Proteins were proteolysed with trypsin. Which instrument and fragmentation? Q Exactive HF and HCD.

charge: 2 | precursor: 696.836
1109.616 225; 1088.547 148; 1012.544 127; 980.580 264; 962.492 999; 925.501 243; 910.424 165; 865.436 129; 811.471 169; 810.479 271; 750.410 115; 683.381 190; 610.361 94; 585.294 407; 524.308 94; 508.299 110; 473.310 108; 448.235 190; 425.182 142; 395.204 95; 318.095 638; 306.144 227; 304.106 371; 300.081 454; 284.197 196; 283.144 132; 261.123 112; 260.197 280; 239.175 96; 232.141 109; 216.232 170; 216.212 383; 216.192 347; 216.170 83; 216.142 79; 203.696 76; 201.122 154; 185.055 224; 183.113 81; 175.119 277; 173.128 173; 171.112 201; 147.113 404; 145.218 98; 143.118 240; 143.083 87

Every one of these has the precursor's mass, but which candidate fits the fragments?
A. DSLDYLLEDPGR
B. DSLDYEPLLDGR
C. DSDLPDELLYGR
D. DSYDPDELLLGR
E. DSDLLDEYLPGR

Answer: C
b and y ions matched in the spectrum: 3 for A, 3 for B, 7 for C, 2 for D and 4 for E.

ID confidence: 99%
Peak labels:
962.492	y8
318.095	b3
300.081	b3-18
175.119	y1
185.055	b2-18
865.436	y7
750.410	y6
232.141	y2
395.204	y3